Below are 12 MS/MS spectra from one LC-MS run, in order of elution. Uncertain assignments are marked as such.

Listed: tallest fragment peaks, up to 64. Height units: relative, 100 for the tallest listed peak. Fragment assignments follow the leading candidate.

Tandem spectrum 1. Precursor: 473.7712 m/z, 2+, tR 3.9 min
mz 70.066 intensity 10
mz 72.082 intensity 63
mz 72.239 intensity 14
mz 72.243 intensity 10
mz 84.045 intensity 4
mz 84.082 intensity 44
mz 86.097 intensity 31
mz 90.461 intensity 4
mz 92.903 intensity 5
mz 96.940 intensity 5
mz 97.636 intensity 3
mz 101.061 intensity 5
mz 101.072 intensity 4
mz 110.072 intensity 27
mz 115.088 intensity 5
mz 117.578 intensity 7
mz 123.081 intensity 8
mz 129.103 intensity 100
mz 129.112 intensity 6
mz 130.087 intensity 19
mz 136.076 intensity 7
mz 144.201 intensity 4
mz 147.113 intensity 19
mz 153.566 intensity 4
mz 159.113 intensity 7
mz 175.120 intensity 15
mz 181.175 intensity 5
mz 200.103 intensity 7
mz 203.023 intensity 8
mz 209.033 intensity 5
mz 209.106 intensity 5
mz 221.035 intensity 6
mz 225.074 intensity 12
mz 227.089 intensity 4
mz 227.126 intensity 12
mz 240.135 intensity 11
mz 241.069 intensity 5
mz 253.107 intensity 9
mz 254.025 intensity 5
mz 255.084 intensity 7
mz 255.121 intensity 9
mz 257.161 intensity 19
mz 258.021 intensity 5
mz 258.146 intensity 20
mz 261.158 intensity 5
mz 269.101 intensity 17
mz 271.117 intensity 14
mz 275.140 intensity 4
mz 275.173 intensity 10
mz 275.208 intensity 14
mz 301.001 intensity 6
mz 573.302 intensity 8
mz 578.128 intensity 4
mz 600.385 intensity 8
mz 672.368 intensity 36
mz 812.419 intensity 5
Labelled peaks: no assignments
Peptide candidates: unidentified

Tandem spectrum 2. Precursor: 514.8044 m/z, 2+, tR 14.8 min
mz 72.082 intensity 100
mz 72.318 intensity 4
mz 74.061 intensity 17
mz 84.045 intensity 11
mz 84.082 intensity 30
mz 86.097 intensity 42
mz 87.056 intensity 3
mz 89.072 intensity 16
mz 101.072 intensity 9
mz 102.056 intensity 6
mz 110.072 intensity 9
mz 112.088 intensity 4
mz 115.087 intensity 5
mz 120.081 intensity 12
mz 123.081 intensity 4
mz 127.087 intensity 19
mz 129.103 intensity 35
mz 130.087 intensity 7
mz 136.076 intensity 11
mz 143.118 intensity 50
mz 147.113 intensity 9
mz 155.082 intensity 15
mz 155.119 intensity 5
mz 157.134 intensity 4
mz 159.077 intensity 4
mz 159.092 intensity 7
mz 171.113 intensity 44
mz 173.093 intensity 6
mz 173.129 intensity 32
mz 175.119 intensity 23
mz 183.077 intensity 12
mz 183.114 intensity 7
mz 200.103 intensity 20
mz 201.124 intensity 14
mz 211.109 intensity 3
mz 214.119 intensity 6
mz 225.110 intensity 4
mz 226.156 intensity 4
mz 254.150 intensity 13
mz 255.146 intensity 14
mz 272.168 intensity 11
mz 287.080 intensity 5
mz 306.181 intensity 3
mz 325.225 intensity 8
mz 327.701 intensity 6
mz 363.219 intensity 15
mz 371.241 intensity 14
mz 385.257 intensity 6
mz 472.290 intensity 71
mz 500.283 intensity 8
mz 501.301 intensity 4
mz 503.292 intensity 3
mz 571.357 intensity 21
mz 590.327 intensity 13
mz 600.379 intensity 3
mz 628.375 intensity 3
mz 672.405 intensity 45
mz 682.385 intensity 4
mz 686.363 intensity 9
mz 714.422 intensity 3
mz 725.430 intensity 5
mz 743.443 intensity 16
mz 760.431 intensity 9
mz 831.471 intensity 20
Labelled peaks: no assignments
Peptide candidates: none found

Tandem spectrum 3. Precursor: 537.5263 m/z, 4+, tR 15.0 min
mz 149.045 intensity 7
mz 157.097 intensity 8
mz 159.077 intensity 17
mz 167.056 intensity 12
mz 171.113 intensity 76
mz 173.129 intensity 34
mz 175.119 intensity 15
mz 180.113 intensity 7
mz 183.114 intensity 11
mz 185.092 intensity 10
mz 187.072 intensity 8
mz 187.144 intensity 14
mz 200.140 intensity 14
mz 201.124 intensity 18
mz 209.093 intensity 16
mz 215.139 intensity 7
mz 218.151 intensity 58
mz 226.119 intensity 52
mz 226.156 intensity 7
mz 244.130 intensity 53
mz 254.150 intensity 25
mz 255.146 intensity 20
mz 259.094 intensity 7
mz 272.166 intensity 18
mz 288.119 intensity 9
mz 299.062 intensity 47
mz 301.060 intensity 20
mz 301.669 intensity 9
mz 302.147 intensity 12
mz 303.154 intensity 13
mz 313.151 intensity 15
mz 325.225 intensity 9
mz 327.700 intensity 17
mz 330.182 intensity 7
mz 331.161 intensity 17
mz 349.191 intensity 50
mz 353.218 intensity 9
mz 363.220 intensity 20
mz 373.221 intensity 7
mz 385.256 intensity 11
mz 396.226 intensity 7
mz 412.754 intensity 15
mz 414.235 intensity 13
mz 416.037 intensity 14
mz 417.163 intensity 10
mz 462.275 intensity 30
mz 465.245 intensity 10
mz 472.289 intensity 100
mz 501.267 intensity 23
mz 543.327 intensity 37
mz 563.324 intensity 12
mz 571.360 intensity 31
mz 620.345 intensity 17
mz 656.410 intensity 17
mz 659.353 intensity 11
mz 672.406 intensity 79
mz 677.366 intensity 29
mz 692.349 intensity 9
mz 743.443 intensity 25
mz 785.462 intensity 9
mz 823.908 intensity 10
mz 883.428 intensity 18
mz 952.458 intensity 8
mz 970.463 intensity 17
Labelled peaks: {"171.113": "b2", "200.140": "y2-H2O", "201.124": "y2-NH3", "218.151": "y2", "301.669": "y6-H2O++", "313.151": "internal DKS-H2O", "330.182": "y7-H2O++", "331.161": "internal DKS", "349.191": "y3", "396.226": "b4-H2O", "414.235": "b4", "462.275": "y4", "501.267": "b5", "563.324": "y5", "620.345": "y6", "659.353": "y7-H2O", "677.366": "y7", "692.349": "b14++", "823.908": "y17++"}
Peptide candidates:
1. GLDKSPSEERVGAGSGGTLMAK (prob. 90%)
Likely interfering peptide: TGEEIGITPR (2+, m/z 536.79): b2 159.077, y1 175.119, b3 288.119, y3 373.221, b4 417.163, y5 543.327, y6 656.410

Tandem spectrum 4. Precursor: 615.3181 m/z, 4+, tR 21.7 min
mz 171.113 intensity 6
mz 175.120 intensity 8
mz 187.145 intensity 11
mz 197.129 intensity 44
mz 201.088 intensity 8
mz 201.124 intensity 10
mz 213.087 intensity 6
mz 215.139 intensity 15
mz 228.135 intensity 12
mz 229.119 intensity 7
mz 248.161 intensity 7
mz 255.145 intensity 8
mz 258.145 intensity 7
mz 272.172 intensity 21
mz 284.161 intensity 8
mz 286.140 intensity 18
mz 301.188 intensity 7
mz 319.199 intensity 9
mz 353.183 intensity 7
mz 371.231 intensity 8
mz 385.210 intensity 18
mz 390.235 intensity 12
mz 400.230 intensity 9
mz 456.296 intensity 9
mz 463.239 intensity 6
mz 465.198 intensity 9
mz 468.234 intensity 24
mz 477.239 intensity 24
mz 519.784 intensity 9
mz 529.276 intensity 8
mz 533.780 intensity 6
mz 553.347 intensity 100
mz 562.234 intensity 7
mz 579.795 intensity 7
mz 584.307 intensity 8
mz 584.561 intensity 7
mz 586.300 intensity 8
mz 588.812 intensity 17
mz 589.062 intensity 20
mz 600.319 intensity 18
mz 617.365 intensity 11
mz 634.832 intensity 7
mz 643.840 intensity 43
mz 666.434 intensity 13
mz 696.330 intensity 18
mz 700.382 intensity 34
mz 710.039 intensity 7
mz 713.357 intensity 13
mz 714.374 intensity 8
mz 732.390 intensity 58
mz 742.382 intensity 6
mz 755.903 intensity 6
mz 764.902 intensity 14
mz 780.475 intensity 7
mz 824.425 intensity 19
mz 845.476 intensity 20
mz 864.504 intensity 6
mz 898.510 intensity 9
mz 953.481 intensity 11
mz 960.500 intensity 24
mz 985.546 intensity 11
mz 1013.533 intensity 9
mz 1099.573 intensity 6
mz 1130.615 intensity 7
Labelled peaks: no assignments
Peptide candidates: unassigned

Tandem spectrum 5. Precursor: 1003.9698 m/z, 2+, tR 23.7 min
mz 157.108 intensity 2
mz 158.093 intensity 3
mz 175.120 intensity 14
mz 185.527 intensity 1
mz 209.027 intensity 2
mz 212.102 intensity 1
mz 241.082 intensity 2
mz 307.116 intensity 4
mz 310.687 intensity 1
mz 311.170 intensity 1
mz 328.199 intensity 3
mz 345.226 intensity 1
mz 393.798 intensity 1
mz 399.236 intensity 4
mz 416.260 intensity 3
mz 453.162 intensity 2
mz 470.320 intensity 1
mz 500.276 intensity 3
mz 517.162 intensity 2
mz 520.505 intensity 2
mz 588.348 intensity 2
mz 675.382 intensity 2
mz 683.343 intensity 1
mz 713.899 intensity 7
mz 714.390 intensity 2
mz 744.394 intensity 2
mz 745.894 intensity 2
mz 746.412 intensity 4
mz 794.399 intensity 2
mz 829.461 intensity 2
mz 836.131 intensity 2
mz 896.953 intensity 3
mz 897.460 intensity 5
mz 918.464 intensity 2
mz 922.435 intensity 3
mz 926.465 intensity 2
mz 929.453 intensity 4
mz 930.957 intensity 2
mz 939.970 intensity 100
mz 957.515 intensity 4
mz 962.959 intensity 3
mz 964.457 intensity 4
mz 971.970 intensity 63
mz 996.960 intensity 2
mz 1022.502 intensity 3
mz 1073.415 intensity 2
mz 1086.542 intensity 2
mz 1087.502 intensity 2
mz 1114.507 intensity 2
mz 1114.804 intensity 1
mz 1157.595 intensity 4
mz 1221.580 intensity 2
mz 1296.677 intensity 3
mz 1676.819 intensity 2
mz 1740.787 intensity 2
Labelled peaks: {"157.108": "y1-H2O", "158.093": "y1-NH3", "175.120": "y1", "328.199": "y3-NH3", "345.226": "y3", "399.236": "y4-NH3", "416.260": "y4", "453.162": "b4-CH4SO", "517.162": "b4", "588.348": "y6", "675.382": "y7", "713.899": "y14-CH4SO++", "745.894": "y14++", "746.412": "y8", "922.435": "b8-CH4SO", "957.515": "y10-CH4SO", "971.970": "parent-CH4SO++", "1157.595": "y12-CH4SO", "1221.580": "y12"}
Peptide candidates:
1. (-17.03)-QM(+15.99)EEIRAEQM(+15.99)ASATAGLR (prob. 90%)

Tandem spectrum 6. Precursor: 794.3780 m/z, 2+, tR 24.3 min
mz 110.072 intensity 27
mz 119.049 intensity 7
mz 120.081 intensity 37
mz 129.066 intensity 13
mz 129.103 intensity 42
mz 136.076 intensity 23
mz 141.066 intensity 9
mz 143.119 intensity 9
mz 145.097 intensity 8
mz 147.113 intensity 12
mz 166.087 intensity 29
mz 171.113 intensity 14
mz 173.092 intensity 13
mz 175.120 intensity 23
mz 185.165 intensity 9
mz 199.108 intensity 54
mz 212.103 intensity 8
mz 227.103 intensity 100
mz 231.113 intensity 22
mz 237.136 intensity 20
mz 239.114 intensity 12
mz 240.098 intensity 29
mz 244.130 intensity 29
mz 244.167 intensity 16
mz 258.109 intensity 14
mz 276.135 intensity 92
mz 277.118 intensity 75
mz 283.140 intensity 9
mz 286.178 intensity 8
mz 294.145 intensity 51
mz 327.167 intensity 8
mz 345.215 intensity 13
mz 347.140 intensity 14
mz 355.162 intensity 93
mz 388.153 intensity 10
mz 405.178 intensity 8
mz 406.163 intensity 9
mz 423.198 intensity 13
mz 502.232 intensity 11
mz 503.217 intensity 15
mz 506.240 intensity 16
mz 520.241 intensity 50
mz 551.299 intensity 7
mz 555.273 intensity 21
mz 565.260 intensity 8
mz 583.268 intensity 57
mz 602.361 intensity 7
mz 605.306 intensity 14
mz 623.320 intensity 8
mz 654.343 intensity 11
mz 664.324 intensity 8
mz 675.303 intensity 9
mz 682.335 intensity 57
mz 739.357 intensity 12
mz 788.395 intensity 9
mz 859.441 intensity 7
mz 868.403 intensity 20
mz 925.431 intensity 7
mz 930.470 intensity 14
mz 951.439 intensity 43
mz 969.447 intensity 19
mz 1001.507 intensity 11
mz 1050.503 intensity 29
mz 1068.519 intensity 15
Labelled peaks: no assignments
Peptide candidates: unknown

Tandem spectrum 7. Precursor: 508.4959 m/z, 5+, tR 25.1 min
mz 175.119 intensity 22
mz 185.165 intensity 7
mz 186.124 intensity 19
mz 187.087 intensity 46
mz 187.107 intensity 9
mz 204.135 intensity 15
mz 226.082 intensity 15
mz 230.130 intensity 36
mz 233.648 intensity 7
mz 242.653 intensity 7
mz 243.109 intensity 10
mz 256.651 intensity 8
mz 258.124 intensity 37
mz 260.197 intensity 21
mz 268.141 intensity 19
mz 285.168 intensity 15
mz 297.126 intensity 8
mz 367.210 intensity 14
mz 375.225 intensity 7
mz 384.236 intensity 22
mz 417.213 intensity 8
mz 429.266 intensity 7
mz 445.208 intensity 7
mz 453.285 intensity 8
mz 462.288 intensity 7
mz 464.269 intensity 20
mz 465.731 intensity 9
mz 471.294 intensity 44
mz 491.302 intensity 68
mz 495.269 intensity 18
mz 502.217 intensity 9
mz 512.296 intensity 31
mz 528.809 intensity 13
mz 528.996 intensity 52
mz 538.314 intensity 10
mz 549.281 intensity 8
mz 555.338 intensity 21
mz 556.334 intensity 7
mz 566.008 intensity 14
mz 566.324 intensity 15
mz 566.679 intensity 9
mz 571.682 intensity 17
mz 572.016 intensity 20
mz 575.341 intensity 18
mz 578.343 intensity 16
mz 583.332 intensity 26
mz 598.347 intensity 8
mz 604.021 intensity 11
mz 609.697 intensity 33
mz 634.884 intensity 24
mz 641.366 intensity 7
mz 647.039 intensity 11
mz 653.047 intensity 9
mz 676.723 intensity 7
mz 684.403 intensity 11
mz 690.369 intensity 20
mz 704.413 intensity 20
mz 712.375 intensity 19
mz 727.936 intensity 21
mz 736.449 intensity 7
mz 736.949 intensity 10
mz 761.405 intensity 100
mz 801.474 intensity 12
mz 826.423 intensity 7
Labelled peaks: {"175.119": "y1", "186.124": "y3-H2O++", "187.107": "internal SV", "243.109": "internal NQ", "256.651": "b4++", "268.141": "b2-NH3", "285.168": "b2", "367.210": "b3-NH3", "384.236": "b3", "429.266": "y11+++", "462.288": "y12+++", "491.302": "y13+++", "495.269": "b4-NH3", "512.296": "b4", "528.809": "y9-NH3++", "528.996": "y14+++", "555.338": "a5", "571.682": "y15+++", "572.016": "y15+++ 13C", "578.343": "y10-NH3++", "583.332": "b5", "609.697": "y16+++", "634.884": "y11-NH3++", "704.413": "y6", "712.375": "b6", "727.936": "y13-NH3++", "736.449": "y13++", "736.949": "y13++ 13C", "826.423": "b7"}
Peptide candidates:
1. QRVQAENQLSVLVGRRPFAITR (prob. 99%)

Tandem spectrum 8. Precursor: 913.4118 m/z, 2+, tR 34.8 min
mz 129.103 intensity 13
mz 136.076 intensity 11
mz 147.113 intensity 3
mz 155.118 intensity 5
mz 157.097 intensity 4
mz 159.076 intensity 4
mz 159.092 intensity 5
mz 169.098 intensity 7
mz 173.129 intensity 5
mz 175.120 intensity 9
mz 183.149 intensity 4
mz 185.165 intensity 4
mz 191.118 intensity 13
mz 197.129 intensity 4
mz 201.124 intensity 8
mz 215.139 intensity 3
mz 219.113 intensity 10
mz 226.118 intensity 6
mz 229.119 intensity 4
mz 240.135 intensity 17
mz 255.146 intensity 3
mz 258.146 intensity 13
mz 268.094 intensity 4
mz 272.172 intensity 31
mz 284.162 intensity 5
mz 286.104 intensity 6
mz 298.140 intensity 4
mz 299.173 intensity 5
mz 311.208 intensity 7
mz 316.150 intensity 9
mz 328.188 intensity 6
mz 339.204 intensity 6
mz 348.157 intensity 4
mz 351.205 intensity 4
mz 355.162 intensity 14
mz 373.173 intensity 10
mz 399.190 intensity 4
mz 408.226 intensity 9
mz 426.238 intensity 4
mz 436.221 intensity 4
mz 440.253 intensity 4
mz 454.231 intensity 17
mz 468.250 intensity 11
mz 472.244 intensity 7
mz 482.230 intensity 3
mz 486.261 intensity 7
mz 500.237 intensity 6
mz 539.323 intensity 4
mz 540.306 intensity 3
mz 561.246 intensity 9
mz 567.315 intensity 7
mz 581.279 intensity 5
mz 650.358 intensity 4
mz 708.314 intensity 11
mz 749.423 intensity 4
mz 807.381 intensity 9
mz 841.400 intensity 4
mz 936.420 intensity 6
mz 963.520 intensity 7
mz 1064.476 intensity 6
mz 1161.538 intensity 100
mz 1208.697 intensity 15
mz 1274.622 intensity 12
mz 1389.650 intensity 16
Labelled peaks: no assignments
Peptide candidates: no peptide assigned

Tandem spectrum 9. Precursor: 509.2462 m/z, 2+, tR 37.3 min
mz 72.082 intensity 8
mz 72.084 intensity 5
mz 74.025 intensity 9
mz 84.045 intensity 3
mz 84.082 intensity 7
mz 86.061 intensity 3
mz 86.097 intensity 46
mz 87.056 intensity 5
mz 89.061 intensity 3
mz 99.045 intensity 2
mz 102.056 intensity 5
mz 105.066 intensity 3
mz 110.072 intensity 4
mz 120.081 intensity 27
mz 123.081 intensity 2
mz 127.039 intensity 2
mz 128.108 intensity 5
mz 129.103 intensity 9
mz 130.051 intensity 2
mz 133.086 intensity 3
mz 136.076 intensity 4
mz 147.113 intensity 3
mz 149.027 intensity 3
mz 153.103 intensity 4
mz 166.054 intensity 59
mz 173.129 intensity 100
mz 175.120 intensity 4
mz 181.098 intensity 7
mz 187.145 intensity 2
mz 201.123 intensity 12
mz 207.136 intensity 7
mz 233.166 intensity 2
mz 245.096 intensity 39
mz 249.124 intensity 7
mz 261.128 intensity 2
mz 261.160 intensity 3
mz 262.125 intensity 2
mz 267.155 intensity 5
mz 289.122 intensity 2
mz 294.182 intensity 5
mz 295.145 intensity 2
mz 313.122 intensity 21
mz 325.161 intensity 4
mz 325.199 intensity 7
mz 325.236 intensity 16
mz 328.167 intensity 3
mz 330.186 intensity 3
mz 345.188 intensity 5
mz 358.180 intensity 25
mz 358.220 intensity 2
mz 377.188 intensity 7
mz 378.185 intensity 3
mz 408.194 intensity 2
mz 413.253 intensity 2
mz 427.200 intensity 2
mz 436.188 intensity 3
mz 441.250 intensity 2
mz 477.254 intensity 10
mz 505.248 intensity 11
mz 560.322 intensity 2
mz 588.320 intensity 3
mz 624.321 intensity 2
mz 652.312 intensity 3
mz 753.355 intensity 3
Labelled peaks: no assignments
Peptide candidates: none found

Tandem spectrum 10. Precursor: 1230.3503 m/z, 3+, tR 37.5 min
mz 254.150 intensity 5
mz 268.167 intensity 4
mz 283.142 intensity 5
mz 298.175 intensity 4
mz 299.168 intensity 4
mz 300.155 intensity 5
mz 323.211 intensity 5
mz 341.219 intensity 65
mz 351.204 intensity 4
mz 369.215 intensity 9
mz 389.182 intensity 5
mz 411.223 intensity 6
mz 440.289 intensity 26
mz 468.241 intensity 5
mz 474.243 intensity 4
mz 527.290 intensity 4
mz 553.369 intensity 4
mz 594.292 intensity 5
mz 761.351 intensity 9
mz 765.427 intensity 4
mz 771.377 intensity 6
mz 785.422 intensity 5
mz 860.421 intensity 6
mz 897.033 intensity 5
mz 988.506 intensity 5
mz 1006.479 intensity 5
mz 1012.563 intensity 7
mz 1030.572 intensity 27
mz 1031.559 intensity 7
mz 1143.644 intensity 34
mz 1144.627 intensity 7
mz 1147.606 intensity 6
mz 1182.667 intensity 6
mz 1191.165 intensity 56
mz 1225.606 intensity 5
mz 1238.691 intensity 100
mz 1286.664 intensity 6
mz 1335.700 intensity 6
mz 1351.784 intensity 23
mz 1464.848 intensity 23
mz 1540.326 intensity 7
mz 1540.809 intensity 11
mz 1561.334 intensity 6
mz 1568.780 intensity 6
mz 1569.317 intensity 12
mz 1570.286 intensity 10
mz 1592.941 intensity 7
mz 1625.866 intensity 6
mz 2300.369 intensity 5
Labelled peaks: {"254.150": "internal GPV", "268.167": "internal IGP", "323.211": "b3-H2O", "341.219": "b3", "411.223": "internal PVVD", "440.289": "b4", "553.369": "b5", "761.351": "y6", "860.421": "y7", "988.506": "y8", "1147.606": "y20++", "1286.664": "y11", "1464.848": "b27++", "1540.326": "y27++"}
Peptide candidates:
1. VIQVIGPVVDVEFPPGRLPNIYNALKVNQEENK (prob. 90%)

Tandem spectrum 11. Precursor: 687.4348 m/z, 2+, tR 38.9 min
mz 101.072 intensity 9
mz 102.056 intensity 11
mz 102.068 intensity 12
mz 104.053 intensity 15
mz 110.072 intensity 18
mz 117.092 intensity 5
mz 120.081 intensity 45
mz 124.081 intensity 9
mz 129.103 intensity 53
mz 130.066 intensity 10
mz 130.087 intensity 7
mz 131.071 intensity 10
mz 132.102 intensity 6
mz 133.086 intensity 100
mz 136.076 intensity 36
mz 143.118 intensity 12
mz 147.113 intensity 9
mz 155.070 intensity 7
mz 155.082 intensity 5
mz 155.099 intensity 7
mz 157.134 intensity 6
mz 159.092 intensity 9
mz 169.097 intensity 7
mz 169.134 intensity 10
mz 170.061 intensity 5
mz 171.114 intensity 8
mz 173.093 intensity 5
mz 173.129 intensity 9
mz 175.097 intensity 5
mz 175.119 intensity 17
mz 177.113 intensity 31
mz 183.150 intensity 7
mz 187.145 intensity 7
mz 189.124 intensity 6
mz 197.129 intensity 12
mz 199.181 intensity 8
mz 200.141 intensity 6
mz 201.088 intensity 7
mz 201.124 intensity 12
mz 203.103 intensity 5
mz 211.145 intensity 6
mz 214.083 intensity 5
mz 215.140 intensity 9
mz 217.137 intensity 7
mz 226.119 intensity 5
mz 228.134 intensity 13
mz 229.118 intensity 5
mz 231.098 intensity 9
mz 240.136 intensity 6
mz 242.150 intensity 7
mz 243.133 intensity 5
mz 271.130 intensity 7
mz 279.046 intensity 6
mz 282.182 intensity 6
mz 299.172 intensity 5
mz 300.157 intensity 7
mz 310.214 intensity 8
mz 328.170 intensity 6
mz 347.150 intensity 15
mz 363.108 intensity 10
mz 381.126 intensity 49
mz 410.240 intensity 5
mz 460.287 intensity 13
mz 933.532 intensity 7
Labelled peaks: no assignments
Peptide candidates: unassigned

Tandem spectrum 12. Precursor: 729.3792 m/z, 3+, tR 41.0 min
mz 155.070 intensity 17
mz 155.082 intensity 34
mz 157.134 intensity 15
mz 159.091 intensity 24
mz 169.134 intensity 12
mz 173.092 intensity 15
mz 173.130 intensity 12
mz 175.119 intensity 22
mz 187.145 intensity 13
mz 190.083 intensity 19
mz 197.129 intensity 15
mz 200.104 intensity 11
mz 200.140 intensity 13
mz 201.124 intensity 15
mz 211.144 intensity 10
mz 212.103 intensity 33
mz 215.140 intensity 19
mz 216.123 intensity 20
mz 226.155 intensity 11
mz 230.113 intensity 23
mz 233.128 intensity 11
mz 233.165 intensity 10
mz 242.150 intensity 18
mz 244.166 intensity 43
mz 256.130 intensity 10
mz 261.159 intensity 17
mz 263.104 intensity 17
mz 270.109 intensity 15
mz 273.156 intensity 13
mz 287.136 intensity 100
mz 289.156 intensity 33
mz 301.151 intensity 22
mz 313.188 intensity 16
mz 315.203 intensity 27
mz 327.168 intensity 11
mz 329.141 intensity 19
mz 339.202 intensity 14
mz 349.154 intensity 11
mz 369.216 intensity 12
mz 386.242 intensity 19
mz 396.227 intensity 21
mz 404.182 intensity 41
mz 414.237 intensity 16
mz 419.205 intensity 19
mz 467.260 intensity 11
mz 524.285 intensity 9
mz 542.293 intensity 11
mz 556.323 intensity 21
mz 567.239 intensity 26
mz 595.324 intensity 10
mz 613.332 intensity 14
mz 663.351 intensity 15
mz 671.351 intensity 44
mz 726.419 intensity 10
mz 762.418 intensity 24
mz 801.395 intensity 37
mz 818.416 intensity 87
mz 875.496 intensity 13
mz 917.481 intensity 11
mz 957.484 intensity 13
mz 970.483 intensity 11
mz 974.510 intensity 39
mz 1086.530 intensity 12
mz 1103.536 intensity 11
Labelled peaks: {"155.082": "b2-H2O", "173.092": "b2", "190.083": "y2", "200.104": "internal AGA", "211.144": "internal LP", "212.103": "b3-H2O", "230.113": "b3", "242.150": "internal GAL", "263.104": "internal FD", "270.109": "y3-NH3", "273.156": "a4", "287.136": "y3", "301.151": "b4", "313.188": "internal GALA", "327.168": "y6-H2O++", "386.242": "a5", "396.227": "b5-H2O", "414.237": "b5", "419.205": "internal FDR", "467.260": "b6-H2O", "524.285": "b7-H2O", "542.293": "b7", "556.323": "y5", "595.324": "b8-H2O", "613.332": "b8", "671.351": "y6", "726.419": "b9", "801.395": "y7-NH3", "818.416": "y7", "917.481": "y8", "957.484": "y9-NH3", "970.483": "b11", "974.510": "y9", "1086.530": "y10-NH3", "1103.536": "y10"}
Peptide candidates:
1. ATGALAGAIEDLEGVFDRLPGN (prob. 99%)

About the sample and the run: Sample from Nitrospira moscoviensis. The sample: strain: M-1; genome: NZ_CP011801.1; material: cells; medium: NOB mineral salts medium with nitrite; setting: membrane bioreactor, steady state; extract: membrane protein fraction (DDM solubilised). Protease: trypsin. For these measurements the instrument was Q Exactive.